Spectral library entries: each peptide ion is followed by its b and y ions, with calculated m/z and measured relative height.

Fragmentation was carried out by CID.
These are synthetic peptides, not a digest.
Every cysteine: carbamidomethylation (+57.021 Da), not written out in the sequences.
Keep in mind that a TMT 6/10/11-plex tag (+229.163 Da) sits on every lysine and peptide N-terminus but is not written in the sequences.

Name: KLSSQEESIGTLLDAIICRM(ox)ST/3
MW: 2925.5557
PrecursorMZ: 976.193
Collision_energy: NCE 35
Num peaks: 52
350.760 1 b2^2
394.276 2 b3^2
437.792 2 b4^2
501.821 8 b5^2
510.234 9 y4
566.342 28 b6^2
587.428 5 b1
630.864 40 b7^2
670.265 34 y5
674.380 100 b8^2
700.512 4 b2
730.922 72 b9^2
733.871 1 y13^2
759.432 43 b10^2
783.349 47 y6
787.544 19 b3
790.413 1 y14^2
809.956 54 b11^2
833.929 3 y15^2
866.498 46 b12^2
874.576 3 b4
896.433 27 y7
898.450 4 y16^2
923.040 44 b13^2
962.971 1 y17^2
967.470 4 y8
980.554 59 b14^2
1002.635 8 b5
1016.072 62 b15^2
1070.517 2 y19^2
1072.614 97 b16^2
1082.497 49 y9
1114.033 2 y20^2
1129.156 54 b17^2
1131.677 27 b6
1195.581 47 y10
1209.172 20 b18^2
1260.720 12 b7
1287.222 19 b19^2
1308.665 14 y11
1347.752 12 b8
1360.740 4 b20^2
1404.256 7 b21^2
1409.713 7 y12
1460.836 11 b9
1466.734 27 y13
1517.858 5 b10
1579.818 3 y14
1618.905 3 b11
1666.850 3 y15
1731.989 2 b12
1795.893 1 y16

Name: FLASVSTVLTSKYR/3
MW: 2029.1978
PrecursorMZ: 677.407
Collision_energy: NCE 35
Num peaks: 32
338.182 5 y2
348.224 2 y3^2
377.239 32 b1
391.740 5 y4^2
442.264 10 y5^2
490.323 32 b2
498.806 15 y6^2
548.340 10 y7^2
561.360 27 b3
598.864 12 y8^2
642.380 27 y9^2
648.392 37 b4
691.914 7 y10^2
695.440 7 y3
735.430 39 y11^2
747.460 24 b5
770.948 68 y12^2
782.472 24 y4
827.490 100 y13^2
834.492 15 b6
847.019 22 b12^2
883.520 46 y5
928.550 44 b13^2
935.540 15 b7
996.604 41 y6
1034.608 7 b8
1095.672 12 y7
1147.692 5 b9
1196.720 7 y8
1283.752 15 y9
1382.820 2 y10
1469.853 2 y11

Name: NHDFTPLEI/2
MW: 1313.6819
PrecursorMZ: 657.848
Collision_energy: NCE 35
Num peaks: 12
261.145 1 y2
422.711 2 b5^2
471.281 21 y4
481.272 1 b2
527.780 15 b7^2
572.329 4 y5
592.301 100 b8^2
596.299 3 b3
743.367 6 b4
844.415 39 b5
971.483 1 y8
1054.552 4 b7

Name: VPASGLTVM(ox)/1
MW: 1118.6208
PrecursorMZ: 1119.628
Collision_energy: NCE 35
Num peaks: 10
329.239 7 b1
426.291 6 b2
497.328 8 b3
584.361 8 b4
623.307 2 y6
641.382 10 b5
754.466 34 b6
791.397 79 y8
855.514 51 b7
954.582 100 b8

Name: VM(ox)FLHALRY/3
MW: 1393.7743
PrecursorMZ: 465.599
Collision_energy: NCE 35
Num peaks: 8
330.185 93 y5^2
437.246 67 b5^2
451.266 33 y3
476.274 20 b2
522.303 100 y4
623.342 73 b3
659.362 93 y5
736.427 40 b4

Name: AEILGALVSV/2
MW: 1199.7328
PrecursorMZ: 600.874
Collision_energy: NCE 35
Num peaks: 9
205.118 10 y2
304.187 7 y3
417.271 14 y4
543.334 100 b3
545.329 3 y6
656.418 3 b4
784.477 34 b6
897.561 34 b7
996.629 21 b8

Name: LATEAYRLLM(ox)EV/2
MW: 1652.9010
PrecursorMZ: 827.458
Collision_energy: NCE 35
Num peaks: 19
343.254 40 b1
414.291 40 b2
515.339 20 b3
517.795 30 b7^2
574.337 20 b8^2
630.879 60 b9^2
644.382 60 b4
704.397 30 b10^2
715.419 40 b5
768.918 100 b11^2
776.433 10 y6
878.482 20 b6
939.497 10 y7
1010.534 40 y8
1034.583 10 b7
1139.577 10 y9
1240.624 30 y10
1260.751 20 b9
1311.661 40 y11

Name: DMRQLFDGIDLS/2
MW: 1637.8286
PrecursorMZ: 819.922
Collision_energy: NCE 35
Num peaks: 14
345.197 7 b1
510.779 2 b6^2
568.292 70 b7^2
596.803 6 b8^2
632.339 2 b3
653.345 5 b9^2
710.858 100 b10^2
766.362 1 y7
767.400 20 b11^2
873.481 1 b5
1020.550 2 b6
1135.577 3 b7
1294.646 6 y11
1305.682 1 b9